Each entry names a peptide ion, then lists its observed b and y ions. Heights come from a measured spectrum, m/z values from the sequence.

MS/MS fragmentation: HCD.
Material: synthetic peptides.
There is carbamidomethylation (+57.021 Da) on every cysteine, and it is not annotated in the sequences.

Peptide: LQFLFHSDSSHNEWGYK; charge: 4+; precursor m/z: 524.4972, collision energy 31
147.1128|55 [y1] 242.1499|68 [b2] 310.1761|8 [y2]
367.1976|8 [y3] 389.2183|15 [b3] 467.2143|17 [y7²⁺]
482.8726|28 [y12³⁺] 531.8954|48 [y13³⁺] 553.2769|28 [y4]
554.2463|23 [y9²⁺] 569.5901|20 [y14³⁺] 618.6129|82 [y15³⁺]
649.3708|7 [b5] 655.2758|100 [y11²⁺] 661.2991|40 [y16³⁺]
682.3195|17 [y5] 723.8053|95 [y12²⁺] 796.3624|37 [y6]
797.3395|80 [y13²⁺] 853.8815|17 [y14²⁺] 1309.5443|13 [y11]

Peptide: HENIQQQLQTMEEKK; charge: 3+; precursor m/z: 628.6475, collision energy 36
147.1128|16 [y1] 247.6215|5 [b4²⁺] 267.1088|34 [b2]
275.2078|31 [y2] 311.6508|23 [b5²⁺] 375.6801|19 [b6²⁺]
381.1517|58 [b3] 404.2504|17 [y3] 439.7094|9 [b7²⁺]
494.2358|100 [b4] 496.2514|4 [b8²⁺] 533.2930|16 [y4]
622.2944|83 [b5] 664.3334|21 [y5] 750.3529|32 [b6]
765.3811|51 [y6] 878.4115|33 [b7] 893.4397|30 [y7]
991.4955|7 [b8] 1006.5237|31 [y8] 1134.5823|5 [y9]
1262.6409|1 [y10]

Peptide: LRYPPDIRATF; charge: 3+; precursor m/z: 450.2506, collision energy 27
166.0863|75 [y1] 217.1315|6 [b3²⁺] 265.6579|11 [b4²⁺]
267.1339|6 [y2] 270.1924|20 [b2] 304.1818|1 [y5²⁺]
314.1843|3 [b5²⁺] 371.6978|5 [b6²⁺] 410.2216|3 [y7²⁺]
428.2398|1 [b7²⁺] 433.2558|100 [b3] 458.7480|7 [y8²⁺]
494.2722|36 [y4] 506.2903|14 [b8²⁺] 530.3085|7 [b4]
541.8089|11 [b9²⁺] 592.3328|66 [b10²⁺] 607.3562|50 [y5]
618.3302|5 [y10²⁺] 722.3832|53 [y6] 742.3882|38 [b6]
819.4359|38 [y7]

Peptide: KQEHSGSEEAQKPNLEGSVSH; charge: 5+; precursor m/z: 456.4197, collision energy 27
156.0768|73 [y1] 215.1082|6 [y4²⁺] 243.1088|39 [y2]
243.6190|4 [y5²⁺] 305.6508|3 [b5²⁺] 342.1772|19 [y3]
377.6776|5 [b7²⁺] 429.2092|12 [y4] 442.1989|34 [b8²⁺]
447.2127|8 [b12³⁺] 486.2307|100 [y5] 506.7202|45 [b9²⁺]
517.5780|31 [b14³⁺] 523.2623|6 [b4] 534.2776|4 [y10²⁺]
542.2387|23 [b10²⁺] 555.2726|46 [b15³⁺] 606.2680|27 [b11²⁺]
615.2733|18 [y6] 670.3155|5 [b12²⁺] 754.3478|4 [b7]
775.8633|7 [b14²⁺]

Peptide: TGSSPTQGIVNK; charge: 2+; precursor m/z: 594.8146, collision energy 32
147.1128|13 [y1] 159.0764|52 [b2] 246.1084|22 [b3]
261.1557|34 [y2] 333.1405|8 [b4] 360.2242|28 [y3]
380.2216|2 [y7²⁺] 428.7480|70 [y8²⁺] 472.2640|17 [y9²⁺]
473.3082|5 [y4] 530.3297|28 [y5] 658.3882|15 [y6]
716.3210|1 [b8] 759.4359|20 [y7] 829.4050|2 [b9]
856.4887|100 [y8] 928.4734|2 [b10] 943.5208|22 [y9]
1030.5527|12 [y10] 1087.5742|4 [y11]

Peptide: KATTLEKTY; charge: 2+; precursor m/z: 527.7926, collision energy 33
182.0812|70 [y1] 200.1394|41 [b2] 283.1288|100 [y2]
301.1870|19 [b3] 402.2347|8 [b4] 411.2238|49 [y3]
437.2556|43 [b8²⁺] 515.3188|27 [b5] 540.2664|19 [y4]
644.3614|54 [b6] 653.3505|14 [y5] 754.3981|24 [y6]
772.4564|78 [b7] 855.4458|54 [y7] 873.5040|14 [b8]
926.4829|41 [y8]

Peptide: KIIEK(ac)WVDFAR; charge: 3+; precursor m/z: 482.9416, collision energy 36
175.1190|34 [y1] 242.1863|6 [b2] 246.1561|10 [y2]
355.2704|6 [b3] 393.2245|69 [y3] 484.3130|2 [b4]
508.2514|100 [y4] 607.3198|48 [y5] 654.4185|22 [b5]
793.3992|16 [y6] 840.4978|8 [b6]

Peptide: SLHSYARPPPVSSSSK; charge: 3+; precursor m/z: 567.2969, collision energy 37
147.1128|33 [y1] 201.1234|7 [b2] 234.1448|28 [y2]
321.1768|17 [y3] 338.1823|30 [b3] 346.1847|2 [y7²⁺]
394.7111|6 [y8²⁺] 408.2089|14 [y4] 425.2143|7 [b4]
443.2375|5 [y9²⁺] 456.7379|6 [b8²⁺] 495.2409|19 [y5]
505.2643|6 [b9²⁺] 521.2880|2 [y10²⁺] 553.7907|3 [b10²⁺]
556.8066|7 [y11²⁺] 588.2776|2 [b5] 594.3093|5 [y6]
603.3250|5 [b11²⁺] 638.3383|28 [y12²⁺] 646.8409|4 [b12²⁺]
659.3148|6 [b6] 681.8542|100 [y13²⁺] 690.3569|2 [b13²⁺]
691.3621|13 [y7] 750.3837|27 [y14²⁺] 788.4149|12 [y8]
815.4158|7 [b7] 885.4677|25 [y9] 1041.5687|1 [y10]
1112.6058|4 [y11] 1275.6692|3 [y12] 1362.7012|3 [y13]